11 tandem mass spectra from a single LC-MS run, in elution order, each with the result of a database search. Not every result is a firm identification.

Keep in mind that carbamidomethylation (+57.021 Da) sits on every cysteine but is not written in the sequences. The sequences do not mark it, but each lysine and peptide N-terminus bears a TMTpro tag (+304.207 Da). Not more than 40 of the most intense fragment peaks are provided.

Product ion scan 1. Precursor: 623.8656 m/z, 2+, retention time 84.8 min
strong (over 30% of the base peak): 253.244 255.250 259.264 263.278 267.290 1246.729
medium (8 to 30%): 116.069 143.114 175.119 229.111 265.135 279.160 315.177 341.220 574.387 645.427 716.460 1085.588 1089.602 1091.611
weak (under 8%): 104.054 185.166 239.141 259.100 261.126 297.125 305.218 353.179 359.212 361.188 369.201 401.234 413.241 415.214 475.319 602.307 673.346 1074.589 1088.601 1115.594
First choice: GLVAAMQPR
Confidence: likely
Also possible: -
Ion assignments: 1246.729 p; 716.460 b5; 175.119 y1; 645.427 b4; 574.387 b3; 475.319 b2; 104.054 imm(M); 673.346 y6; 602.307 y5

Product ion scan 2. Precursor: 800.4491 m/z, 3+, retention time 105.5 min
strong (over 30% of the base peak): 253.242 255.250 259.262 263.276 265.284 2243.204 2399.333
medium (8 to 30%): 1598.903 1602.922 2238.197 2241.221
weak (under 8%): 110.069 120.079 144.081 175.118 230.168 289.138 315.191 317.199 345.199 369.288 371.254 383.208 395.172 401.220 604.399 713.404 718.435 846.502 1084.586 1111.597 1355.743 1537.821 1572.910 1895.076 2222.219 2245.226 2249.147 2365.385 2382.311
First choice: SLVNQQSFQDIKPMR
Confidence: likely
Also possible: -
Ion assignments: 2399.333 p; 120.079 imm(F); 175.118 y1; 604.399 b3; 289.138 y2-NH3; 846.502 b5; 718.435 b4; 713.404 y9 2+

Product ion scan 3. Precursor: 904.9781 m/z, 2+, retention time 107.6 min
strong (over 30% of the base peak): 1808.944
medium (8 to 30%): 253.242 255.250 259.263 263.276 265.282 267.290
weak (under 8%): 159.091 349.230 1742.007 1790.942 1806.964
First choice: LLGTWSDTSSGGPAR
Confidence: possible
Also possible: -
Ion assignments: 1808.944 p; 159.091 imm(W)

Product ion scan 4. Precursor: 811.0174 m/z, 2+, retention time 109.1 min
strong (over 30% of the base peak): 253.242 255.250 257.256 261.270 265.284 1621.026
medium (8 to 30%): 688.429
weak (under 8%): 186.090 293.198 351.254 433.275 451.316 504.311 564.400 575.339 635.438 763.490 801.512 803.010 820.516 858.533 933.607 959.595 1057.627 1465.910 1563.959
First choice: QAALLGQALK
Confidence: probable
Also possible: -
Ion assignments: 1621.026 p; 688.429 b4; 820.516 y5; 801.512 b5; 933.607 y6; 575.339 b3; 635.438 y3; 433.275 b1; 858.533 b6; 451.316 y1; 763.490 y4; 504.311 b2; 1057.627 b8; 564.400 y2

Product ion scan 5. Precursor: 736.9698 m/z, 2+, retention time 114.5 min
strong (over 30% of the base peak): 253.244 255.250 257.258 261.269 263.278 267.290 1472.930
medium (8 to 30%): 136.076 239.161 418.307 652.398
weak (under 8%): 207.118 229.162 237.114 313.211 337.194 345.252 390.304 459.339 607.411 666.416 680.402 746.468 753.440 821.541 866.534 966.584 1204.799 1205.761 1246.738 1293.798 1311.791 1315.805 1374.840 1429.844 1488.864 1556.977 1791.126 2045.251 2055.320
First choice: unknown

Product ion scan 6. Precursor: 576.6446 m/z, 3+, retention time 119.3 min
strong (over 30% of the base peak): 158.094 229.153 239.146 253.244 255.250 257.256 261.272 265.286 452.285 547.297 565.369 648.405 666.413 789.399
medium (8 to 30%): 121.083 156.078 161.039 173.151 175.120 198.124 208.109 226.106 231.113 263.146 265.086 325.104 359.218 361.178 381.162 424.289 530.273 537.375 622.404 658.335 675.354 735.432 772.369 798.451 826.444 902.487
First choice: FLTCINQPQFR
Confidence: confident
Also possible: -
Ion assignments: 452.285 b1; 547.297 y4; 789.399 y6; 648.405 b3-H2O; 158.094 y1-NH3; 565.369 b2; 666.413 b3; 175.120 y1; 424.289 a1; 826.444 b4; 798.451 a4; 772.369 y6-NH3; 530.273 y4-NH3; 658.335 y5-NH3; 537.375 a2; 902.487 y7; 675.354 y5

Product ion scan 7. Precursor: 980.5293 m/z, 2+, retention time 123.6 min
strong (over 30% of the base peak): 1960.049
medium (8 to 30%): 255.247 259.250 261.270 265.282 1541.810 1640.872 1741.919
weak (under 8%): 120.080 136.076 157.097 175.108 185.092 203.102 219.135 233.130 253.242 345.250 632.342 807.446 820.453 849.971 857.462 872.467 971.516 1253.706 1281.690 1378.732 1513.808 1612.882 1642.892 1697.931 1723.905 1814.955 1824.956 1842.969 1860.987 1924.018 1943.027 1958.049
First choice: FRPSFPASSPYVTTV
Confidence: likely
Also possible: -
Ion assignments: 1960.049 p; 1640.872 b12; 1541.810 b11; 1741.919 b13; 1842.969 b14; 1281.690 b9; 1824.956 b14-H2O; 1723.905 b13-H2O; 1612.882 a12; 1513.808 a11; 1378.732 b10; 136.076 imm(Y); 971.516 p-H2O 2+; 632.342 b9-H2O 2+; 120.080 imm(F); 219.135 y2

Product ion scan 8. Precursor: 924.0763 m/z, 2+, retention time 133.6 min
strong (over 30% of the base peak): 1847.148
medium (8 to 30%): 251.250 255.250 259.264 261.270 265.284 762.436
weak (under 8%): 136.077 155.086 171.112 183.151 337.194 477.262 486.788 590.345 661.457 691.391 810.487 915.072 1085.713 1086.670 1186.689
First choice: GDITAPLITPLK
Confidence: probable
Also possible: -
Ion assignments: 1847.148 p; 762.436 b5; 661.457 y3; 1085.713 y7; 691.391 b4; 477.262 b2; 590.345 b3; 915.072 p-H2O 2+; 1186.689 b9

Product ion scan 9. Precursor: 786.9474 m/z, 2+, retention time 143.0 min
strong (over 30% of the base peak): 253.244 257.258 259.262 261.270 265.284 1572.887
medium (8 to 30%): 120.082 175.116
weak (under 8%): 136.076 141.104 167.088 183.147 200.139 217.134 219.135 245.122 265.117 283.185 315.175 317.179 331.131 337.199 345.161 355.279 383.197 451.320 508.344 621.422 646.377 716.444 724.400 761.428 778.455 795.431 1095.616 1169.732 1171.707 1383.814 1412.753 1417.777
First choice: GSGFAAPFFIVR
Confidence: possible
Also possible: -
Ion assignments: 1572.887 p; 120.082 imm(F); 175.116 y1; 795.431 b6; 778.455 y6; 761.428 y6-NH3; 724.400 b5

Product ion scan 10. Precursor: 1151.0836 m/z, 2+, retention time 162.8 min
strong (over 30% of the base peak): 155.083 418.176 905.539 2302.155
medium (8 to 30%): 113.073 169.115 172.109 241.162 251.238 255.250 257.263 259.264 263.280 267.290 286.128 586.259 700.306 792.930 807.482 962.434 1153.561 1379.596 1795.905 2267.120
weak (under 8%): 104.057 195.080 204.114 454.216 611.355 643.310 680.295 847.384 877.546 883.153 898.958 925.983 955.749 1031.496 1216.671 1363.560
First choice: FSAPVVP[+15.9949]SSFNFGGPAPGMN at M+1
Confidence: unlikely
Also possible: -
Ion assignments: 905.539 b6; 418.176 y4; 586.259 y6; 700.306 y8; 847.384 y9; 877.546 a6

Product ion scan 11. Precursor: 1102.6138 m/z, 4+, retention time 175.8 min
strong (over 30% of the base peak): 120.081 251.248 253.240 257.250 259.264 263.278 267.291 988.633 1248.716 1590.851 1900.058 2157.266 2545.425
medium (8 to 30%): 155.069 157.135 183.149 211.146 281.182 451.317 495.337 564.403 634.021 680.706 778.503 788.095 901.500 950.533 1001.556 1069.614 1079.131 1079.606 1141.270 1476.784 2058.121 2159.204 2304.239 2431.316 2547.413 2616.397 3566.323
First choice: GENPNKPM[+15.9949]N[-17.0265]PLVTGVFGAIAGAASVFGNTPLDVIK
Confidence: unlikely
Also possible: GENPNKPM[+15.9949]NPLVTGVFGAIAGAASVFGN[-17.0265]TPLDVIK (unlikely)
Ion assignments, taking the likeliest candidate: 1248.716 b6; 988.633 y6; 120.081 imm(F); 2431.316 b18; 451.317 y1; 778.503 y4; 564.403 y2

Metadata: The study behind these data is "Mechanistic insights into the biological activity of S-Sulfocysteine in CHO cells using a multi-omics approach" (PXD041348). The sample was prepared from Cricetulus griseus. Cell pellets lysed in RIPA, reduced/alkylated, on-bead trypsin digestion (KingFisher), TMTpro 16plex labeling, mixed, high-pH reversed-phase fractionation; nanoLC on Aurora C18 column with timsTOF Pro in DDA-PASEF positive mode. The sample: run type: fraction series; strain: CHO-K1 GS; material: cells; extract: tryptic peptides, high pH reversed-phase fraction; fraction: fraction 4. The proteins underwent trypsin digestion. Measured on timsTOF Pro.